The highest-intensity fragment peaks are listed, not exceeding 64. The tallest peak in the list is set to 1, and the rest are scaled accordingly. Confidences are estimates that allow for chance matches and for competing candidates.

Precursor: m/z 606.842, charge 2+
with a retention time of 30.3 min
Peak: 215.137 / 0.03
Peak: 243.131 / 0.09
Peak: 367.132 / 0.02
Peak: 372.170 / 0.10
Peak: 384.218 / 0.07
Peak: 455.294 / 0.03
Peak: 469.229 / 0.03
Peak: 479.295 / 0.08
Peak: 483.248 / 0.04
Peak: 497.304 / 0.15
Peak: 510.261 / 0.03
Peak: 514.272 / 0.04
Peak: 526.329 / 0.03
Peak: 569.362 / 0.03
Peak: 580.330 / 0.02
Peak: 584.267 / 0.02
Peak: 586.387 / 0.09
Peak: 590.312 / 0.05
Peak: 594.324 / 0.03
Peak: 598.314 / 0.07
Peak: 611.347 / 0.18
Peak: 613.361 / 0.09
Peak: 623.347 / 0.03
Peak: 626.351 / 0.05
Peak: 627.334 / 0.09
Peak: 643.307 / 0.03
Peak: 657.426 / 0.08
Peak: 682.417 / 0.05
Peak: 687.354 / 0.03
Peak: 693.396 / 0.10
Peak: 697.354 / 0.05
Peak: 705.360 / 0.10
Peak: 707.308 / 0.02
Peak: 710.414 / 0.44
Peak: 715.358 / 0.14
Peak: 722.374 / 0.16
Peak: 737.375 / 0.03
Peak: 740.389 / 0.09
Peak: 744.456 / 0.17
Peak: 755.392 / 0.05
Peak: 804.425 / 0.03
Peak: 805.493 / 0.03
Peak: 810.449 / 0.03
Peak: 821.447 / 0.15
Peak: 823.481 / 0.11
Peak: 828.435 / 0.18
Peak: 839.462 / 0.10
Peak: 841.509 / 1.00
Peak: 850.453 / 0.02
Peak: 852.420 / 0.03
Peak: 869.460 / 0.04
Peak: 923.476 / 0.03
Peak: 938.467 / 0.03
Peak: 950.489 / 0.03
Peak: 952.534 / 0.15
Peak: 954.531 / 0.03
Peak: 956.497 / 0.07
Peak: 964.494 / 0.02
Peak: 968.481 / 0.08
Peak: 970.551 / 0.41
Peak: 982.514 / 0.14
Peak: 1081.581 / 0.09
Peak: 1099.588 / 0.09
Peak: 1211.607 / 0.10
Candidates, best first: {"IEEPSAKINVL": "99%"}
Calculated monoisotopic mass: 1211.6762 Da
Bond coverage: 9 of 10
Protein match: U5 small nuclear ribonucleoprotein 200 kDa helicase (SNRNP200, O75643)
Order not fixed by the main ion series: I8-N9
What each peak is: y5 (586.387); y6 (657.426); y7 (744.456); y8 (841.509); y9 (970.551); y10 (1099.588); b2 (243.131); b3 (372.170); b4 (469.229); b7 (755.392); b9 (982.514); b10 (1081.581); y5-NH3 (569.362); y9-H2O (952.534); b7-H2O (737.375); b8-H2O (850.453); b9-H2O (964.494); b9-NH3^2 (483.248); a2 (215.137); a9 (954.531); internal PSAK (384.218); internal KINV (455.294); internal PSAKI (497.304); internal PSAKIN (611.347)

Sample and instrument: Taxonomy: Homo sapiens. The study maps the HLA class I immunopeptidome of mesothelioma to find candidate vaccine antigens such as cancer-testis antigens, endogenous retrovirus peptides and modified peptides. This deposit holds four pleural effusion cell samples, one per patient with epithelioid mesothelioma, each analysed once; there is no control group. Recorded for this sample: material: pleural effusion cells; clinical group: epithelioid malignant pleural mesothelioma; extract: HLA class I peptides (W6/32 immunoprecipitation). The peptides were measured without protease digestion. These spectra were measured on Bruker Daltonics timsTOF series.